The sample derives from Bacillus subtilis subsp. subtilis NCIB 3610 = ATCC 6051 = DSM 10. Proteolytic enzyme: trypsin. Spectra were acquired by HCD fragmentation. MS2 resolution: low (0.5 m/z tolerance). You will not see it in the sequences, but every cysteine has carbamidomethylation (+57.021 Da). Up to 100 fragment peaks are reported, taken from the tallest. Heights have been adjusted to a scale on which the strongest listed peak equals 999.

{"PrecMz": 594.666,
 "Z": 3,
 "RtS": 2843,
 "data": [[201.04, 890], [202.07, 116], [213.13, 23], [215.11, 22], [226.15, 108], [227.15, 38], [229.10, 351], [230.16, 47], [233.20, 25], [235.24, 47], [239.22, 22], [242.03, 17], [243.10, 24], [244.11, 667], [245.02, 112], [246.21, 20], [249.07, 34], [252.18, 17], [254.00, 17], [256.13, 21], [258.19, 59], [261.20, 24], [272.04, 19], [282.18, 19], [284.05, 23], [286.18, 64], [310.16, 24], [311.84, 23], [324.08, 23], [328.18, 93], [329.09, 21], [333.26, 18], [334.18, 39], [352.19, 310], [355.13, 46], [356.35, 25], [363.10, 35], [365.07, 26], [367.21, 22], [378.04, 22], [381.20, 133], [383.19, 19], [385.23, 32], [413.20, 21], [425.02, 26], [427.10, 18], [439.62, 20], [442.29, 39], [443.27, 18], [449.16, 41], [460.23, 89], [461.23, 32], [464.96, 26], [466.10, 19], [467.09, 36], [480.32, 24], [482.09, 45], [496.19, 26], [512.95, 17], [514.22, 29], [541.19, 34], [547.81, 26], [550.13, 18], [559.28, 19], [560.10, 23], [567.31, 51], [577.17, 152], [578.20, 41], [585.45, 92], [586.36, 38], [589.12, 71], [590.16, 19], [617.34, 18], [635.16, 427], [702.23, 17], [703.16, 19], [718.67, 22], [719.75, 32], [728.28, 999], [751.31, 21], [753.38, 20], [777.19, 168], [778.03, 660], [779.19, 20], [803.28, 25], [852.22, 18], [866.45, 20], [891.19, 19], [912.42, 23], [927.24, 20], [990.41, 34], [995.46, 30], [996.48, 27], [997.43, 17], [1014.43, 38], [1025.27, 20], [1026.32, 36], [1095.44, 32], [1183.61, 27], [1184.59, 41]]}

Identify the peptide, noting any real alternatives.
- DIVWVRPITIESEPK (confident)

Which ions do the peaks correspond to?
244.11 (y2); 460.23 (y4); 352.19 (y6²⁺); 585.45 (y10²⁺); 635.16 (y11²⁺); 728.28 (y12²⁺); 777.19 (y13²⁺); 229.10 (b2); 328.18 (b3); 514.22 (b4); 866.45 (b7); 226.15 (y2-H2O); 310.16 (b3-H2O); 201.04 (a2); 461.23 (y4 isotope)

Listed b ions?
b2, b3, b4 and b7.